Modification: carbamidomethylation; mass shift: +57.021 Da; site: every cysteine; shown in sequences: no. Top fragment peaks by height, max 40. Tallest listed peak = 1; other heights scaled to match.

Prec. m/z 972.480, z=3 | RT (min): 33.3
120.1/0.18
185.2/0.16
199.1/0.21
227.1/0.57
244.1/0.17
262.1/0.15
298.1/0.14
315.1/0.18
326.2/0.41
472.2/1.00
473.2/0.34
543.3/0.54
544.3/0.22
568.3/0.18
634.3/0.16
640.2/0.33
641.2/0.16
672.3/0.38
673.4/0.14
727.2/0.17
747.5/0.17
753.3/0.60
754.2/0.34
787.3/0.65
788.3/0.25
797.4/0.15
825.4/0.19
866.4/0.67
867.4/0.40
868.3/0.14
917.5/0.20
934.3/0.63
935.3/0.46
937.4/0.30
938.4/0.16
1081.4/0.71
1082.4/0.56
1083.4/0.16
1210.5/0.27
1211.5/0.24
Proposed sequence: LHACSALIAQDSPEVLEFFDEAPISR
Match confidence: confident
Modified residues: only the fixed ones | Theoretical neutral mass: 2914.4171 Da | Matched intensity: 80% | Bond coverage: 14 of 25 | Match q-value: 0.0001 | Residues the ladder does not order: L1-A6, Q10-S12, P13-E14, V15-L16, P23-I24, S25-R26
Peak labels:
120.1/0.18 [Imm-F]
185.2/0.16 [?]
199.1/0.21 [?]
227.1/0.57 [?]
244.1/0.17 [y2-H2O]
262.1/0.15 [y2]
298.1/0.14 [?]
315.1/0.18 [?]
326.2/0.41 [?]
472.2/1.00 [y4]
473.2/0.34 [y4 13C]
543.3/0.54 [y5]
544.3/0.22 [y5 13C]
568.3/0.18 [?]
634.3/0.16 [b12²⁺]
640.2/0.33 [b6]
641.2/0.16 [b6 13C]
672.3/0.38 [y6]
673.4/0.14 [y6 13C]
727.2/0.17 [?]
747.5/0.17 [b14²⁺]
753.3/0.60 [b7]
754.2/0.34 [b7 13C]
787.3/0.65 [y7]
788.3/0.25 [y7 13C]
797.4/0.15 [?]
825.4/0.19 [y14²⁺]
866.4/0.67 [b8]
867.4/0.40 [b8 13C]
868.3/0.14 [?]
917.5/0.20 [?]
934.3/0.63 [y8]
935.3/0.46 [y8 13C]
937.4/0.30 [b9]
938.4/0.16 [b9 13C]
1081.4/0.71 [y9]
1082.4/0.56 [y9 13C]
1083.4/0.16 [?]
1210.5/0.27 [y10]
1211.5/0.24 [y10 13C]

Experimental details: The study's record names Drosophila melanogaster and Homo sapiens. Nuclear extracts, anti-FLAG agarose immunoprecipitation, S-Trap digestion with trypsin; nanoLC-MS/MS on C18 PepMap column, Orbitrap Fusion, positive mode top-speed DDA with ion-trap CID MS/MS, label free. Recorded for this sample: strain: S2. The digest was prepared with trypsin. Acquisition was done on Orbitrap Fusion. Fragment tolerance: 0.5 m/z.